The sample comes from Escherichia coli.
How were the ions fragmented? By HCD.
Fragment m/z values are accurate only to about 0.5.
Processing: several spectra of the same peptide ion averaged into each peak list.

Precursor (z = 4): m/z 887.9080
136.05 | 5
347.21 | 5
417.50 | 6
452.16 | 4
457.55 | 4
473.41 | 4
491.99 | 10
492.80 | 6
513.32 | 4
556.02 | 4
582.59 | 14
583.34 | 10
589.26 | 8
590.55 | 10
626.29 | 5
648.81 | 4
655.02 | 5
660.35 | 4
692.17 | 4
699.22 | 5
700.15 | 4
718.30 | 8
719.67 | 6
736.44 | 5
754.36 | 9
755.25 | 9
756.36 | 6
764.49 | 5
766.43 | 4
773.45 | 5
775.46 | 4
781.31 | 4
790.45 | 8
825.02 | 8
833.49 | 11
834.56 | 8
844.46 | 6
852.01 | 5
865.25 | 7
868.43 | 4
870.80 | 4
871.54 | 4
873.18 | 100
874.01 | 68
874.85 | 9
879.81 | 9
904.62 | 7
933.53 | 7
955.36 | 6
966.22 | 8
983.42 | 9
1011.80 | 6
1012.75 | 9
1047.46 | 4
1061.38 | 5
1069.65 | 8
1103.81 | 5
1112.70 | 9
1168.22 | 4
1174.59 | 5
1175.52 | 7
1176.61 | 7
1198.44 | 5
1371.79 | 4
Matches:
  LFNHLENNQSQSNGGYPPYN[+0.9840]VELVDENHYR [low, 40%]
  LFNHLENNQSQSNGGYPPYNVELVDEN[+0.9840]HYR [very low, 35%]
  LFNHLENNQSQSN[+0.9840]GGYPPYNVELVDENHYR [very low, 10%]
  LFNHLENN[+0.9840]QSQSNGGYPPYNVELVDENHYR [very low, 5%]
The site of the modification is ambiguous.
Protein match: Small heat shock protein IbpA (ibpA, P0C054); Taxon: Escherichia coli
Fragment annotation under the best match: 136.05 = imm. Y, 347.21 = a3, 491.99 = b8^2, 589.26 = y4, 590.55 = b10-18^2, 718.30 = y5, 754.36 = b6, 825.02 = y13^2, 833.49 = y6, 868.43 = b7, 873.18 = y14^2 or b23^3, 983.42 = y16^2, 1112.70 = y19^2, 1174.59 = y9, 1176.61 = y20^2